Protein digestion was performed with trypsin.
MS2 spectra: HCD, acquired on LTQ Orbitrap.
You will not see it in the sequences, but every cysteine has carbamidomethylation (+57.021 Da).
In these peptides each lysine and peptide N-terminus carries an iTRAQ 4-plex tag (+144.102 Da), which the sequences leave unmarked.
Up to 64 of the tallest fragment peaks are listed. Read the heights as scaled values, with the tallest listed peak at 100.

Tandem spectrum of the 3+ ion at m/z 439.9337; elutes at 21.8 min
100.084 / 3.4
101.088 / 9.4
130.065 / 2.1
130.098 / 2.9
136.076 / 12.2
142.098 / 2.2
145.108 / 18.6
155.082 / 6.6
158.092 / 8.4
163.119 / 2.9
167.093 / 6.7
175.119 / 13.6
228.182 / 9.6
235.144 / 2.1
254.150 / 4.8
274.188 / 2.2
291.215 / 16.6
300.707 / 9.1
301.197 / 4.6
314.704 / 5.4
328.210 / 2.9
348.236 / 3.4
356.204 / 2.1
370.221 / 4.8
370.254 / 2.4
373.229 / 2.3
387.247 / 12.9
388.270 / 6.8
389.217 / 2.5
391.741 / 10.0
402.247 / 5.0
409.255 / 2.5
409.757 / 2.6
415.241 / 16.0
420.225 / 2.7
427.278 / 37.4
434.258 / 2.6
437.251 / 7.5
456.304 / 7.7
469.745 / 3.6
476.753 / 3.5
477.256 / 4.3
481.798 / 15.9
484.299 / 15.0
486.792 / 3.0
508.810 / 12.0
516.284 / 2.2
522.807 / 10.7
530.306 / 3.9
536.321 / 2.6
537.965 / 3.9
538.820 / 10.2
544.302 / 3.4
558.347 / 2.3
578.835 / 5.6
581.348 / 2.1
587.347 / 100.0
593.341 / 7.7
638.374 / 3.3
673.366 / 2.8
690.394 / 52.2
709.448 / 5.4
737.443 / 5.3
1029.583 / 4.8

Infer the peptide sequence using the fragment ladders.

The 3+ precursor at m/z 439.9337 corresponds to a neutral mass of 1316.779 Da.

y fragments, read from the C-terminus, starting with one water and one proton (19.018):
y1 175.119: +156.101 = R
y2 274.188: +99.069 = V
y3 437.251: +163.063 = Y
y4 536.321: +99.070 = V
y5 593.341: +57.020 = G
y6 690.394: +97.053 = P
Remaining mass between the last y ion and MH+: 627.39 = residues left unassigned

That gives {627.39}PGVYVR; these steps do not settle the rest.

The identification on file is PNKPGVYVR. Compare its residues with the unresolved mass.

Gap 627.39 -> [+144.1021]-PNK[+144.1021] (627.395)
Whole peptide: calculated 1316.781 Da, measured 1316.779.

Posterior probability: 99%
Annotated peaks:
ion	m/z
y1	175.119
y2	274.188
y3	437.251
y4	536.321
y5	593.341
y6	690.394
y7(2+)	481.798
y8(2+)	538.820
b2	356.204
b3(2+)	314.704
b5(2+)	391.741
b7(2+)	522.807
y1-17	158.092
y3-17	420.225
y6-17	673.366
y8-17(2+)	530.306
a2	328.210
p-17(3+)	434.258
PGV internal	254.150
KPG internal	427.278
NKP internal	484.299
PGVYV internal	516.284
imm. Y	136.076
whole tag	145.108